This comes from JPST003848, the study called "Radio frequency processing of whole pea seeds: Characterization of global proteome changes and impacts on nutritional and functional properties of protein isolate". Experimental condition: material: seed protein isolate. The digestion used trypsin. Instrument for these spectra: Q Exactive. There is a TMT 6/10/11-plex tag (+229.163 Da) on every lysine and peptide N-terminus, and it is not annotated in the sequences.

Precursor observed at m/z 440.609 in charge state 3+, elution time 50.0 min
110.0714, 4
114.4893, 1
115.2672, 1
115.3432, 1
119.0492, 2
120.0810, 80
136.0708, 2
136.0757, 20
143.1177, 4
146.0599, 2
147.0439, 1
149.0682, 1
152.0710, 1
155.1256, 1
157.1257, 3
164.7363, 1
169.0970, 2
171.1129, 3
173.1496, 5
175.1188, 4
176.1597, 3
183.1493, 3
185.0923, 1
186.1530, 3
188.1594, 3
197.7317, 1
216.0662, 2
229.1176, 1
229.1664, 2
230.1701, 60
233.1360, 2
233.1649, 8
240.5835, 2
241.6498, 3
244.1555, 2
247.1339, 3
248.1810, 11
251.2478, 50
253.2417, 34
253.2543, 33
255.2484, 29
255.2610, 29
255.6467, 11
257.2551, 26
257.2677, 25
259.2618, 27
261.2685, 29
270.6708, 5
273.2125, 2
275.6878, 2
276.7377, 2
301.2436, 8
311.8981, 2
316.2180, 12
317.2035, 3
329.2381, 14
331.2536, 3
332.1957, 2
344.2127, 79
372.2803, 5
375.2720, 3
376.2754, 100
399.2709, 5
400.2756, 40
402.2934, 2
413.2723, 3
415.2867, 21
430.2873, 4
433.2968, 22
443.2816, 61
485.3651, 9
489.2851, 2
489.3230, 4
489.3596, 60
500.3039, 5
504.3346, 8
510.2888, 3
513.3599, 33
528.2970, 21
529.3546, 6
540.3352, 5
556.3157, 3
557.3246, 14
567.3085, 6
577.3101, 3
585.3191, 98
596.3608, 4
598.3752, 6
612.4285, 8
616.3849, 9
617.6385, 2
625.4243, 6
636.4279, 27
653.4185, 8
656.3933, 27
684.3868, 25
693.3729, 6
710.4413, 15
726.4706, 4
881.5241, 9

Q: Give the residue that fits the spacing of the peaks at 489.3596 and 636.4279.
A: The distance between the peaks is 147.0683, which fits the residue mass of phenylalanine (F), 147.0684.

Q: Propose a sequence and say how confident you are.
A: NPSGVFLK
How sure: confident
Close rivals: none

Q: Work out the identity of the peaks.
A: [(120.0810, "immonium F"), (230.1701, "intact tag"), (316.2180, "a1+"), (344.2127, "b1+"), (376.2754, "y1+"), (413.2723, "a2+"), (489.3596, "y2+"), (500.3039, "a3+"), (510.2888, "b3-H2O+"), (528.2970, "b3+"), (557.3246, "a4+"), (567.3085, "b4-H2O+"), (585.3191, "b4+"), (636.4279, "y3+"), (656.3933, "a5+"), (684.3868, "b5+")]

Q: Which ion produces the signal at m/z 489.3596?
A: At m/z 489.3596: y2+, corresponding to the last 2 residues (LK), charge 1+.

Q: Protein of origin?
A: Albumin-1 D (P62929, Pisum sativum), residues 60 to 67; it is shared, with other genes numbering 4.

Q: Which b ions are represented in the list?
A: b1, b3, b4 and b5.